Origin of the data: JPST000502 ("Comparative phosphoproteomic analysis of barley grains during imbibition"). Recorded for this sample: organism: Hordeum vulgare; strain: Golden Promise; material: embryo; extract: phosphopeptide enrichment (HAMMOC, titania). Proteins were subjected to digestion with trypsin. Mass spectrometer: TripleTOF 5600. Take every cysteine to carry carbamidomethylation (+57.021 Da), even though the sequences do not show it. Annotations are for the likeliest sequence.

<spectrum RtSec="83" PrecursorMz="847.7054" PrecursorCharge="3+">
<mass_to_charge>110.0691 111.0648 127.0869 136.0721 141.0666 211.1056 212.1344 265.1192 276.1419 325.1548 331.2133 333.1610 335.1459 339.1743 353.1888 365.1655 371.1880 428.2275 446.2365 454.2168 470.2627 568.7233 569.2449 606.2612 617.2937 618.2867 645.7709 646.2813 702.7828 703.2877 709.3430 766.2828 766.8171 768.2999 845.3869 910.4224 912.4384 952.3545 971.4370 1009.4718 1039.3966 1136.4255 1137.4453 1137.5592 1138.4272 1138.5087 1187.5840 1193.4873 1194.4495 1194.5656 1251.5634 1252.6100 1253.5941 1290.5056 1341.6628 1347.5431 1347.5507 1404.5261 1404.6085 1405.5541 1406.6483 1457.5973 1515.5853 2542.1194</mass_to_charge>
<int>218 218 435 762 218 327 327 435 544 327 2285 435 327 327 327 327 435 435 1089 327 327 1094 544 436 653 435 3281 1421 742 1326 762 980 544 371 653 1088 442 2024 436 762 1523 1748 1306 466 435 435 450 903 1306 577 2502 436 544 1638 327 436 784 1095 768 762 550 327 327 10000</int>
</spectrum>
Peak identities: 331.2133 is y3; 446.2365 is y4; 606.2612 is y5; 766.2828 is y6; 952.3545 is y8; 1039.3966 is y9; 1136.4255 is y10; 568.7233 is y10(2+); 1193.4873 is y11; 1290.5056 is y12; 645.7709 is y12(2+); 1347.5431 is y13; 702.7828 is y14(2+); 766.8171 is y15(2+); 276.1419 is b2; 910.4224 is b7; 1009.4718 is b8; 1137.5592 is b9; 1194.5656 is b10; 1251.5634 is b11; 428.2275 is y4-H2O; 1515.5853 is y15-NH3; 1187.5840 is b11-CH4SO; 617.2937 is b11-H2O(2+); 1341.6628 is b13-CH4SO; 265.1192 is int. TY
Best candidate: M[Oxidation]KPCLTYVQGGPGPSGECCN[Deamidated]GVR
Assignment confidence: 95%
Modified residues: oxidation on M1 and deamidation on N20
Formula: C103H165N31O36S4
Mass error: +1.1 ppm
Explained intensity: 47%
Backbone bonds with an ion: 14 of 22
Stretches of unproven order: M1-K2, P3-Y7, G16-E17, G21-R23